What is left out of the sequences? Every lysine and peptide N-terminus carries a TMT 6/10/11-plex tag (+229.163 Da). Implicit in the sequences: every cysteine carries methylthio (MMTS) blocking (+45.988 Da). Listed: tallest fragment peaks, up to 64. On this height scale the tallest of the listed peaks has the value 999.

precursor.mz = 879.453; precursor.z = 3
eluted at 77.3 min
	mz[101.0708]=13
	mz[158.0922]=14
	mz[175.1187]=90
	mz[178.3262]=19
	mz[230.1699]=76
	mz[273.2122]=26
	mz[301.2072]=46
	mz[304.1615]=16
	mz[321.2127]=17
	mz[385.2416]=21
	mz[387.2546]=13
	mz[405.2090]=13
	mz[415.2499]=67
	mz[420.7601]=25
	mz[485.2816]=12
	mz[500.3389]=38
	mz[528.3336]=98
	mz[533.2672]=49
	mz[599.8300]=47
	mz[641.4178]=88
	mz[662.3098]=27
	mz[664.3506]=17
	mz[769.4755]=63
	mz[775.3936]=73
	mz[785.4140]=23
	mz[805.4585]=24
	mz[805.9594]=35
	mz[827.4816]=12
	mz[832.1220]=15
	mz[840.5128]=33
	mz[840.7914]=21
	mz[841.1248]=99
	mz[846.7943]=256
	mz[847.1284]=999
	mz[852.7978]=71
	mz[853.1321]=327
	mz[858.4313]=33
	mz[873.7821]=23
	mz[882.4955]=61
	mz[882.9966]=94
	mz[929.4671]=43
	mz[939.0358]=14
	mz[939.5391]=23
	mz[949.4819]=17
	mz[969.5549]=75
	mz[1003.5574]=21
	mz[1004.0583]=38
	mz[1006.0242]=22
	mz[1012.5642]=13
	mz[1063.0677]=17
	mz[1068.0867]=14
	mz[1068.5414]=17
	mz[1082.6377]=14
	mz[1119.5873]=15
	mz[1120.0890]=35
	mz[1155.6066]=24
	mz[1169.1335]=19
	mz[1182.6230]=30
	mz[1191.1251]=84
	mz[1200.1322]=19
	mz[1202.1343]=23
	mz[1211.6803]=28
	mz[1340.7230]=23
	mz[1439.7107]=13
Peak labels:
| m/z | ion |
|---|---|
| 175.1187 | y1+ |
| 304.1615 | y2+ |
| 405.2090 | y3+ |
| 533.2672 | y4+ |
| 662.3098 | y5+ |
| 775.3936 | y6+ |
| 301.2072 | b1+ |
| 415.2499 | b2+ |
| 528.3336 | b3+ |
| 641.4178 | b4+ |
| 769.4755 | b5+ |
| 840.5128 | b6+ |
| 969.5549 | b7+ |
| 1082.6377 | b8+ |
| 1211.6803 | b9+ |
| 1340.7230 | b10+ |
| 805.4585 | b12++ |
| 158.0922 | y1-NH3+ |
| 858.4313 | y7-H3PO4+ |
| 929.4671 | y8-H3PO4+ |
| 599.8300 | y10-H3PO4++ |
| 664.3506 | y11-H3PO4++ |
| 785.4140 | y13-H3PO4++ |
| 949.4819 | y16-H3PO4++ |
| 1006.0242 | y17-H3PO4++ |
| 1119.5873 | y19-H3PO4++ |
| 882.4955 | b14-H3PO4++ |
| 939.0358 | b15-H3PO4++ |
| 1003.5574 | b16-H3PO4++ |
| 1182.6230 | b19-H3PO4++ |
| 273.2122 | a1+ |
| 387.2546 | a2+ |
| 500.3389 | a3+ |
| 846.7943 | p-H3PO4+++ |
| 873.7821 | p-NH3+++ |
| 101.0708 | Imm-Q |
| 230.1699 | cleaved tag |
| 805.9594 | b12++ 13C |
| 882.9966 | b14-H3PO4++ 13C |
| 939.5391 | b15-H3PO4++ 13C |
| 1004.0583 | b16-H3PO4++ 13C |
| 1120.0890 | y19-H3PO4++ 13C |
Match: ANLLQAEIEELRAT(ph)LEQTER [0.99]
Mods: phosphorylation on T14
Calculated monoisotopic mass: 2635.3421 Da
Explained intensity: 50%
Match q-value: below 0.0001
Observed mass: 2635.337 Da

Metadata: Origin (species): Mus musculus. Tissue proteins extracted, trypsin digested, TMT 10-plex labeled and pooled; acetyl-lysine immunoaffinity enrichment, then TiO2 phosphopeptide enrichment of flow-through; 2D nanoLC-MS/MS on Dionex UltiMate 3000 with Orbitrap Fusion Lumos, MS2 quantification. Sample details: strain: C57BL/6J; material: quadriceps muscle; extract: TiO2 phosphopeptide enrichment (acetyl-lysine flow-through); sex: female; mixed groups: young, aged, aged + Corylin, pooled reference. Digestion: trypsin. Note that the instrument was Orbitrap Fusion Lumos.